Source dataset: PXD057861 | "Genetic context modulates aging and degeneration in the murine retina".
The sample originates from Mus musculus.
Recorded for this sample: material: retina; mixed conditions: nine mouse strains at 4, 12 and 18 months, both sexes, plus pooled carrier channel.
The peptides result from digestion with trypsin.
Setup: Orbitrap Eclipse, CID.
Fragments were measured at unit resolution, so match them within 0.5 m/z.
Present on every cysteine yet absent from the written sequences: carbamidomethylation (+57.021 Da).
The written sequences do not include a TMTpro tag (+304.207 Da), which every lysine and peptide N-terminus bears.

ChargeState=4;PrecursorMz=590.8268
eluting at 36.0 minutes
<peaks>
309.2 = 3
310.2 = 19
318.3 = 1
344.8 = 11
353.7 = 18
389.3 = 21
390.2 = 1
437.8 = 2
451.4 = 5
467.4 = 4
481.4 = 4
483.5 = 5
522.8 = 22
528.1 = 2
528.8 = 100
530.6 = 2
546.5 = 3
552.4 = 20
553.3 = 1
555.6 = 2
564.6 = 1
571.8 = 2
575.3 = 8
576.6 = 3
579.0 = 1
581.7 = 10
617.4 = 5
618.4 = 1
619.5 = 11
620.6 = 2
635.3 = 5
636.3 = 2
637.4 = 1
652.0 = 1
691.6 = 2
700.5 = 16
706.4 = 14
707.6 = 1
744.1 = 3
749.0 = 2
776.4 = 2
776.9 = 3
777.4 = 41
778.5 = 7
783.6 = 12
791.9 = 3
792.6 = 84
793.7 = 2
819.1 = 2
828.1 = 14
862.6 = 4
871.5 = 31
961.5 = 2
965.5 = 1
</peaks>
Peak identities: y1 +K = 451.4, y3 +PA = 619.5, y3^2 = 310.2, y11^2 = 700.5, y12^2 +S = 744.1, y13^3 +P = 528.8, y14^3 +A = 552.4, b3 +ENS = 635.3, b15^2 = 871.5, b3-H2O = 617.4, b15-H2O^2 = 862.6, y4^2 or b4^2 = 353.7, y5^2 or b5^2 = 389.3, y4 or b4 = 706.4, b5 or y5 = 777.4, b13-H2O^2 or y13-H2O^2 = 783.6, b13^2 or y13^2 = 792.6, y14^2 or b14^2 = 828.1, b3-H2O 13C = 618.4, y3 13C = 620.6, b3 13C = 636.3
Top hit: ENSAAPSPGRPQSASPAK (prob. 99%)
Elemental formula: C88[13C]14H168N26[15N]4O33 | Error: +1.7 ppm | Explained intensity: 78% | Bond coverage: 7 of 17 | From protein: Paralemmin-1 (Palm, Q9Z0P4) | Protein positions: 110-127 | Species: Mus musculus | Observed mass: 2359.278 Da | Residues whose order the peaks leave open: E1-S3, P8-S15, P16-A17